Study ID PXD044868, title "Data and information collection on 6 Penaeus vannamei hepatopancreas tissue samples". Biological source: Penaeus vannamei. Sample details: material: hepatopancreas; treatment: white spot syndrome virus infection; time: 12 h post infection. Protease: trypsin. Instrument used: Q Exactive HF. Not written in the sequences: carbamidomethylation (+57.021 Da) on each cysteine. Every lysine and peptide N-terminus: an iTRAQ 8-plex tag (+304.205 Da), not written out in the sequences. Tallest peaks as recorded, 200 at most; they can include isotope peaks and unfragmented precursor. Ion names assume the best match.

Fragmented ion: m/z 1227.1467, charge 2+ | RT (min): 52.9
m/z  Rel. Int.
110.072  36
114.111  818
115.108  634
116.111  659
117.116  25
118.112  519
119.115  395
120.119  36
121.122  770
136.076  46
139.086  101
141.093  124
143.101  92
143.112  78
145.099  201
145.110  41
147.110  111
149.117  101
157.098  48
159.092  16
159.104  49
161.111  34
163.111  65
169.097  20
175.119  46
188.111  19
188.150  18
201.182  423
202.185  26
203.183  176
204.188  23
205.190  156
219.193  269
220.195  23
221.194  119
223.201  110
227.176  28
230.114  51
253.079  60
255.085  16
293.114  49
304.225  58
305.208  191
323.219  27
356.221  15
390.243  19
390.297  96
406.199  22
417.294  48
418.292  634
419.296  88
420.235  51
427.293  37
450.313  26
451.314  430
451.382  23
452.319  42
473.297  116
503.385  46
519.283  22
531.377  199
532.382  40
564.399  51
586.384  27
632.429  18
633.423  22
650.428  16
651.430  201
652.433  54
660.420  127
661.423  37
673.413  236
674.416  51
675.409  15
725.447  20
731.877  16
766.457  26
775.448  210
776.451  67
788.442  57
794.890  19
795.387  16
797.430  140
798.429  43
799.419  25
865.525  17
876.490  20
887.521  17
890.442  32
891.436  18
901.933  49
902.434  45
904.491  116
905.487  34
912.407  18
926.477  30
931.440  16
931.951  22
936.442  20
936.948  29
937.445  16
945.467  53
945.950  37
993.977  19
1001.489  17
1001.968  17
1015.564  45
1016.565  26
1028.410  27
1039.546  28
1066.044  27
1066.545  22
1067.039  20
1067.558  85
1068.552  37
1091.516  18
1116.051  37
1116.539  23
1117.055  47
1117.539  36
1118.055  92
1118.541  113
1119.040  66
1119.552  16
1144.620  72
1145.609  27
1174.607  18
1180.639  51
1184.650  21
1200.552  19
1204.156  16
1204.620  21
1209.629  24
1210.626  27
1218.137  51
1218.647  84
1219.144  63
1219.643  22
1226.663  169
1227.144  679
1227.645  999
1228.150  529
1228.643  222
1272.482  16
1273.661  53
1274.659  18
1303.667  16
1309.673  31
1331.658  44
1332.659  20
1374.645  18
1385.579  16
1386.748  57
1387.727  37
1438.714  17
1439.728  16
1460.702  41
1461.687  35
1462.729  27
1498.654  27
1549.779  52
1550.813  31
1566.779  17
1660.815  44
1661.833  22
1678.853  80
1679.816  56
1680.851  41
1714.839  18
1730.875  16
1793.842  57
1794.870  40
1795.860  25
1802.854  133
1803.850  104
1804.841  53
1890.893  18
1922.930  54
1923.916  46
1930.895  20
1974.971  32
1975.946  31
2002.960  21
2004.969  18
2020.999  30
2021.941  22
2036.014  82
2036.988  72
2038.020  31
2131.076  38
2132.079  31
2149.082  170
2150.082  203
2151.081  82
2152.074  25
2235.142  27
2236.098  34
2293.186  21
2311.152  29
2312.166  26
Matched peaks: y1 at 451.314 | y2 at 564.399 | y3 at 651.430 | y4 at 788.442 | y5 at 887.521 | y6 at 1015.564 | y7 at 1144.620 | y8 at 1273.661 | y9 at 1386.748 | y10 at 1549.779 | y11 at 1678.853 | y12 at 1793.842 | y13 at 1922.930 | y14 at 2036.014 | b1 at 418.292 | b2 at 531.377 | b3 at 660.420 | b4 at 775.448 | b5 at 904.491 | b6 at 1067.558 | b7 at 1180.639 | b8 at 1309.673 | b9 at 1438.714 | b10 at 1566.779 | b12 at 1802.854 | b14 at 2002.960 | y3-H2O at 633.423 | y11-H2O at 1660.815 | a1 at 390.297 | a2 at 503.385 | a3 at 632.429 | a5 at 876.490 | a14 at 1974.971 | precursor-H2O++ at 1218.137 | precursor-NH3++ at 1218.647 | precursor++ at 1227.144 | int. EYL at 406.199 | immonium Y at 136.076 | reporter at 114.111 | reporter at 115.108 | reporter at 116.111 | reporter at 117.116 | reporter at 118.112 | reporter at 119.115 | reporter at 120.119 | reporter at 121.122 | b1 M+1 at 419.296 | y1 M+1 at 452.319 | b2 M+1 at 532.382 | y3 M+1 at 652.433 | b3 M+1 at 661.423 | b4 M+1 at 776.451 | b5 M+1 at 905.487 | y6 M+1 at 1016.565 | b6 M+1 at 1068.552 | precursor-NH3++ M+1 at 1219.144 | precursor-NH3++ M+2 at 1219.643 | precursor++ M+1 at 1227.645 | precursor++ M+2 at 1228.150 | precursor++ M+3 at 1228.643 | y8 M+1 at 1274.659 | b9 M+1 at 1439.728 | y11-H2O M+1 at 1661.833 | b12 M+1 at 1803.850 | b12 M+2 at 1804.841
Peptide: LLEDEYLEEQVDSIK, carrying a sodium ion in place of a proton (+21.982 Da) at an undetermined site (good)